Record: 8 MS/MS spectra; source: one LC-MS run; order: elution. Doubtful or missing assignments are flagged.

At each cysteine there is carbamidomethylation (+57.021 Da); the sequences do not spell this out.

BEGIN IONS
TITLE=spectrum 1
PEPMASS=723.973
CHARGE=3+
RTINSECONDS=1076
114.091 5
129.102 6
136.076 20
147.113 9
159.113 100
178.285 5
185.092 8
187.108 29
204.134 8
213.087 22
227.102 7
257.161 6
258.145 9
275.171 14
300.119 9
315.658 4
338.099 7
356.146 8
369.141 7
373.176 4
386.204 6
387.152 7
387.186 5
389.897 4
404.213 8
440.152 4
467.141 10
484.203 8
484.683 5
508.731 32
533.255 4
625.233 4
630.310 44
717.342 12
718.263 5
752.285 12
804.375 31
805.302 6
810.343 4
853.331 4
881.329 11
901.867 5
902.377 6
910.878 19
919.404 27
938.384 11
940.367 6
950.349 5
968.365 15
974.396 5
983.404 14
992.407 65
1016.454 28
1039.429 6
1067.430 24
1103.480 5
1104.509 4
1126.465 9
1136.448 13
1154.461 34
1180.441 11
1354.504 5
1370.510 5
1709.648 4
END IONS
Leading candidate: none found

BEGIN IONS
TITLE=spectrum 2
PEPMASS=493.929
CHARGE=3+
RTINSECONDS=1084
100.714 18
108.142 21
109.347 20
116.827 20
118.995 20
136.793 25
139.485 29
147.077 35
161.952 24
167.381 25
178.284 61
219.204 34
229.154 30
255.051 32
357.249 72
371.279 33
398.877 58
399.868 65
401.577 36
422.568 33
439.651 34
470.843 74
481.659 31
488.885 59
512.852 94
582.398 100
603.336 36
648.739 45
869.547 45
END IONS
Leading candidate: SSTTSM[+15.9949]TSVPKPLK
Reliability: 0.60
Runners-up: none close
Interpreted peaks:
y3: 357.249
y5: 582.398
y8: 869.547
a2: 147.077

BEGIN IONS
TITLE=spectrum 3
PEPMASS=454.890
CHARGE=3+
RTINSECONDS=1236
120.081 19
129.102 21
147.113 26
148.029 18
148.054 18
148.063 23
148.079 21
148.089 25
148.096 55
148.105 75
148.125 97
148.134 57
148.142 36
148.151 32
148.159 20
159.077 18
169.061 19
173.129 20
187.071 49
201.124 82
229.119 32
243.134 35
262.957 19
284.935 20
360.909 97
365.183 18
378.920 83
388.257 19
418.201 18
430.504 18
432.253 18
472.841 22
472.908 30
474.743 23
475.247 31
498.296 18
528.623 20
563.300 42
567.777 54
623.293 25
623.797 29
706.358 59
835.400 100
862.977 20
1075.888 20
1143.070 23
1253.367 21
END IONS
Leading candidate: none found

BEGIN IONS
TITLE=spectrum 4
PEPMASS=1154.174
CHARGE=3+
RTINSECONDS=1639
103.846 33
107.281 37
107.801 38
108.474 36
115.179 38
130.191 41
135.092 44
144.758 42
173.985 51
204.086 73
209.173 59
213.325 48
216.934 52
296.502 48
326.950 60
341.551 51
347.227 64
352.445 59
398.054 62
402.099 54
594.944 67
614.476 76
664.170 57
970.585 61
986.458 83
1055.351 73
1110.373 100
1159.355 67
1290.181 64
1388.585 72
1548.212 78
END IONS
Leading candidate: unknown

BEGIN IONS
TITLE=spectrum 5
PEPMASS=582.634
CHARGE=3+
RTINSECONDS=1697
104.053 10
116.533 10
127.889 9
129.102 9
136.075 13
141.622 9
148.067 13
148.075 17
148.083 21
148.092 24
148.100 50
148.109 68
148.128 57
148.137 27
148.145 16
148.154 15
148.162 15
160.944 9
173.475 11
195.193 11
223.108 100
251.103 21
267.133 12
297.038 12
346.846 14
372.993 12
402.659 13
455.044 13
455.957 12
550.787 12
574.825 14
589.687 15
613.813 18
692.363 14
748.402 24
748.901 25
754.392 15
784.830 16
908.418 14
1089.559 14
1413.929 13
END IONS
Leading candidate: SYIGVHQQIEAEMIK
Reliability: 0.55
Runners-up: none close
Interpreted peaks:
y9: 1089.559
y13²⁺: 748.402
b2: 251.103
b11²⁺: 613.813
y1-H2O: 129.102
a2: 223.108
imm M: 104.053
imm Y: 136.075
y13²⁺ 13C: 748.901

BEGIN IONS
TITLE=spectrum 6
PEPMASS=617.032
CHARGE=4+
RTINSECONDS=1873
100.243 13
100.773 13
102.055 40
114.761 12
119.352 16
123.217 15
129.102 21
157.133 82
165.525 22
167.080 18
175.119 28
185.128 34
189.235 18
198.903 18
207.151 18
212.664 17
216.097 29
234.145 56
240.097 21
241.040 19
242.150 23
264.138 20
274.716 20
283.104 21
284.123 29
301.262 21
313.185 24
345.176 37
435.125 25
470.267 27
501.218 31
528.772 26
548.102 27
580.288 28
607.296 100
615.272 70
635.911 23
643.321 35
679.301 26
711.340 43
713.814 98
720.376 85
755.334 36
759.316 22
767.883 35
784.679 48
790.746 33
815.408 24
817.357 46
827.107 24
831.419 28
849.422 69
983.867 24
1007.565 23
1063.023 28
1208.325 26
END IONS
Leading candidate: no reliable match

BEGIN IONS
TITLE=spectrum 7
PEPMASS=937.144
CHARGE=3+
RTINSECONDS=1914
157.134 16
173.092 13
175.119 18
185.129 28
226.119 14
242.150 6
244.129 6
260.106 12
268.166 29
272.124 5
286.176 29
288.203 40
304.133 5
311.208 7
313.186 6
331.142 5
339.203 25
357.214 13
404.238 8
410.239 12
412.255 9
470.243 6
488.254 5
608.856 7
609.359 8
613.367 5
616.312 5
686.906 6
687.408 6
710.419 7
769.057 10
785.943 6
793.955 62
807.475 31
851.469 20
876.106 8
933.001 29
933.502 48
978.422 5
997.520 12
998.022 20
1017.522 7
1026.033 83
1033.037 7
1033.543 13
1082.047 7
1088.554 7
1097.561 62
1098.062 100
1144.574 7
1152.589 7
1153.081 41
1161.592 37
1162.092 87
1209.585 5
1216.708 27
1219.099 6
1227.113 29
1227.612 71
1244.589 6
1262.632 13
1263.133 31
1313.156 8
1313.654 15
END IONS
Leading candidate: no confident match

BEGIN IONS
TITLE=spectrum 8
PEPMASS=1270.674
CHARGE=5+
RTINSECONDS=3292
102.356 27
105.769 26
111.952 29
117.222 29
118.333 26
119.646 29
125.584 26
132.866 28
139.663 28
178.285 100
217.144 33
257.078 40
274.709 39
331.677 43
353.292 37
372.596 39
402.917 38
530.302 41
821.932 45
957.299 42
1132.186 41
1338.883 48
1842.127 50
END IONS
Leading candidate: unassigned

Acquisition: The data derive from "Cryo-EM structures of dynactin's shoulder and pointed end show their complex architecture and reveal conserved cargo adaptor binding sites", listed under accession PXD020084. This one is from Homo sapiens. Structural study of the dynactin complex combining cryo-EM with crosslinking mass spectrometry to build models of the shoulder and pointed end. Purified dynactin was crosslinked with BS3, digested, and crosslinked peptides were enriched by strong cation exchange and size exclusion chromatography fractionation before LC-MS/MS; crosslinks support subunit assignment. Experimental condition: run type: fraction series; material: purified dynactin complex from brain; treatment: BS3 crosslinking; dose: 1.5 mM BS3; time: 2 hours crosslinking at 4 °C; extract: strong cation exchange crosslink enrichment; fraction: SCX fractions 16-17. The digest was prepared with trypsin. Acquisition instrument: Orbitrap Fusion Lumos.